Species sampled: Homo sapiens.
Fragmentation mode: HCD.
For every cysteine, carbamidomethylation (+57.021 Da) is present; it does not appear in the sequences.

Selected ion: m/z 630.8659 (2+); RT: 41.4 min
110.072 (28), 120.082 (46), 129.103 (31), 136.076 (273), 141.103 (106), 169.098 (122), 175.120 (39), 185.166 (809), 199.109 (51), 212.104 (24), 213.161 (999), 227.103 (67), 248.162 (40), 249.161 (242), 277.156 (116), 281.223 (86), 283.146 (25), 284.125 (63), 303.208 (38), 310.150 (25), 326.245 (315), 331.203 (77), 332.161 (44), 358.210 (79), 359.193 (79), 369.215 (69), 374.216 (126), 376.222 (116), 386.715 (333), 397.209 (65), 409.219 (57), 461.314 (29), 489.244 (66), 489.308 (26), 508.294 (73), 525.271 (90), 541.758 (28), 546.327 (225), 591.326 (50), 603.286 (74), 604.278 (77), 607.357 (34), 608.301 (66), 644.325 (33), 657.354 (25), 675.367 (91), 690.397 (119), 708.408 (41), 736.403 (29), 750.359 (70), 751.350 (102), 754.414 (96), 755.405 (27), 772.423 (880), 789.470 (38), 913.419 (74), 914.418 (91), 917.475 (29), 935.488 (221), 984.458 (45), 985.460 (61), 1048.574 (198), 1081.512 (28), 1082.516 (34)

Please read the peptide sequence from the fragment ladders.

The precursor ion (m/z 630.8659, charge 2+) has a neutral mass of 1259.717 Da.

y series (read from the C-terminus; start 19.018, water plus a proton):
y2 248.162: +229.144 = a gap (could be K + T, in either order)
y3 376.222: +128.060 = Q
y5 546.327: +170.105 = a gap (could be A + V, or G + L/I, in either order)
y6 675.367: +129.040 = E
y8 935.488: +260.121 = a gap (could be L/I + M(+15.99), or P + Y, in either order)
y9 1048.574: +113.086 = L/I
MH+ - last y ion: 212.15 = a gap (could be L/I + V, in either order)

b series, N-terminal end first, starting from the mass of a proton (1.007):
b2 213.161: +212.154 = a gap (could be L/I + V, in either order)
b3 326.245: +113.084 = L/I
b4 489.308: +163.063 = Y
b ion 772.423: +283.115 = a gap (could be P + W, in either order)

b 489.308 plus y 675.367 differs from the neutral mass plus two protons by 97.06 = P
b 772.423 plus y 546.327 differs from the neutral mass plus two protons by 57.02 = G
b 772.423 plus y 376.222 differs from the neutral mass plus two protons by 113.09 = L/I

So far the sequence reads [gap 212.154]LYPEGLQ[gap 229.144], with masses in place of the unread parts. L = Leu or Ile.

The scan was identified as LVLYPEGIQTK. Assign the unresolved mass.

212.154: LV, 212.152 by calculation
229.144: TK, 229.143 by calculation
Whole peptide: calculated 1259.713 Da, measured 1259.717.

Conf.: very strong, 99%
Assignments: y1-H2O 129.103, immonium Y 136.076, a2 185.166, internal-PE-CO 199.109, b2 213.161, internal-PE 227.103, y2 248.162, internal-LY-CO 249.161, internal-LY 277.156, internal-PEG 284.125, b3 326.245, y3-H2O 358.210, y3-NH3 359.193, y3 376.222, y7++ 386.715, internal-PEGI 397.209, a4 461.314, b4 489.308, internal-PEGIQ 525.271, y5 546.327, y6-H2O 657.354, y6 675.367, b7-H2O 754.414, y7-NH3 755.405, b7 772.423, y8-H2O 917.475, y8 935.488, y9 1048.574